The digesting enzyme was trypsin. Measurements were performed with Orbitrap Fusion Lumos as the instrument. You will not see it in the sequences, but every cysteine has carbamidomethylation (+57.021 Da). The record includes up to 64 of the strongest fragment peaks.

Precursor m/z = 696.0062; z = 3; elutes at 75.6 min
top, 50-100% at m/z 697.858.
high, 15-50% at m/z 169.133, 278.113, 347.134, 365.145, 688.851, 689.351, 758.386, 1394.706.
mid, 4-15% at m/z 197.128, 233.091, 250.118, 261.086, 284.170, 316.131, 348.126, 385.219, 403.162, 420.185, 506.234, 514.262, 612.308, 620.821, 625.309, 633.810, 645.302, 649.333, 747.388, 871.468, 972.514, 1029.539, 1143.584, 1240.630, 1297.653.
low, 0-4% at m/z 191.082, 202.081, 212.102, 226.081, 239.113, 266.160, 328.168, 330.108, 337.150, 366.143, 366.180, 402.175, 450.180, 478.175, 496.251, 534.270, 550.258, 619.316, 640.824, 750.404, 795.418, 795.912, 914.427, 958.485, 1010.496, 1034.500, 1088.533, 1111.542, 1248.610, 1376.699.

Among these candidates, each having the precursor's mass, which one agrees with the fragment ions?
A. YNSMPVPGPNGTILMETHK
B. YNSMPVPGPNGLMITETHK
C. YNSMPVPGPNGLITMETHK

Pick A, YNSMPVPGPNGTILMETHK. A count of matched b and y ions gives 19 for A, 16 for B and 17 for C.

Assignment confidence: 99%
Fragment ions: int(PV-CO) (169.133); int(PV) (197.128); int(NS) (202.081); int(PN) (212.102); int(TH) (239.113); a2 (250.118); b2-NH3 (261.086); y2-H2O (266.160); b2 (278.113); y2 (284.170); int(SMP) (316.131); int(MPV) (328.168); a3 (337.150); b3-H2O (347.134); b3 (365.145); y3 (385.219); b4-H2O (478.175); y4-H2O (496.251); y4 (514.262); y11-NH3++ (612.308); y11++ (620.821); y12-NH3++ (640.824); y5 (645.302); y12++ (649.333); y13-H2O++ (688.851); y13-NH3++ (689.351); y13++ (697.858); y14++ (747.388); y6 (758.386); y15++ (795.912); y7 (871.468); y8 (972.514); y9 (1029.539); y10 (1143.584); y11 (1240.630); y12 (1297.653); y13-H2O (1376.699); y13 (1394.706)